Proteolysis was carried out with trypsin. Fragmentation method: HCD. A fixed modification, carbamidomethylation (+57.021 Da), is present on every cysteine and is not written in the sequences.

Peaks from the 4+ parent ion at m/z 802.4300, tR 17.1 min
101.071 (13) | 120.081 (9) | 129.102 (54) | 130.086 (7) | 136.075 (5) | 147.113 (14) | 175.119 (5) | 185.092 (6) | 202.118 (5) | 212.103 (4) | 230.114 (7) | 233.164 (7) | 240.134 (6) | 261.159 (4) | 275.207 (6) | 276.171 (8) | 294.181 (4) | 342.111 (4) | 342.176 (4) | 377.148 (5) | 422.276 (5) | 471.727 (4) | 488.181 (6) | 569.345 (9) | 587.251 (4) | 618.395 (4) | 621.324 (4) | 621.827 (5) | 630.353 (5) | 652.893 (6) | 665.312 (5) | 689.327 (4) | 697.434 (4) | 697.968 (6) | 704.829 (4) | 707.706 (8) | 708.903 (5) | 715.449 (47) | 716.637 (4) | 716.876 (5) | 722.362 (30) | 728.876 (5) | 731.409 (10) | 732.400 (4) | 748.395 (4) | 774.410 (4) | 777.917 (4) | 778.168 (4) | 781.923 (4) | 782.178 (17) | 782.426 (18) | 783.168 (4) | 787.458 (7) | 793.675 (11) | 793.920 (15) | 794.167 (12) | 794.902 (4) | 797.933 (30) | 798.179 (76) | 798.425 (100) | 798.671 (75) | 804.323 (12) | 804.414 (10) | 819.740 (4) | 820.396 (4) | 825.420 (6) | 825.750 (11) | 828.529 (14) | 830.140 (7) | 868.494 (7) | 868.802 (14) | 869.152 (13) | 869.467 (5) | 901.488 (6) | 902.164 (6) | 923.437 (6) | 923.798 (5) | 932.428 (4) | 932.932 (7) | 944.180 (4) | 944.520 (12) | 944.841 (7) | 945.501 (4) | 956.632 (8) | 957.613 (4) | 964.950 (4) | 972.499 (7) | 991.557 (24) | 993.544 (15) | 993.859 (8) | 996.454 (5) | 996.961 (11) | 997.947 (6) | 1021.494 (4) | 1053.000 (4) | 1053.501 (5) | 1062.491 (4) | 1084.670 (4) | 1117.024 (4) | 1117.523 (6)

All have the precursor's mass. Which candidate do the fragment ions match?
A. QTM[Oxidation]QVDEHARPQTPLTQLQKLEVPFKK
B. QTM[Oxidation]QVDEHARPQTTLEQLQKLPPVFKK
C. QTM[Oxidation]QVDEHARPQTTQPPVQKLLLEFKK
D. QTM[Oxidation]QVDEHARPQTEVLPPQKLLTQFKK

Choice B (QTM[Oxidation]QVDEHARPQTTLEQLQKLPPVFKK).

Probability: 0.99
Interpreted peaks:
p-NH3^4 13C	798.425
p-NH3^4	798.179
p-NH3^4 13C2	798.671
y1-H2O	129.102
y6	715.449
p-H2O^4	797.933
y1	147.113
y7	828.529
a1	101.071
y24^3 13C	944.520
b17-NH3^2	996.961
internal PPVFK	569.345
imm F	120.081
y8	956.632
y1-NH3	130.086
y22^3	868.494
b16-NH3^2	932.932
y21^3	830.140
b2	230.114
y2	275.207
y23^3	901.488
b19-NH3^2	1117.523
b4-NH3	488.181
b18-NH3^2	1053.501
a2	202.118
b3	377.148
b17-H2O^2	996.454
y3	422.276
internal PPV	294.181
y24^3	944.180
b16-H2O^2	932.428
b19-H2O^2	1117.024
y5	618.395
b18-H2O^2	1053.000
b2-H2O	212.103
b5-NH3	587.251
y9	1084.670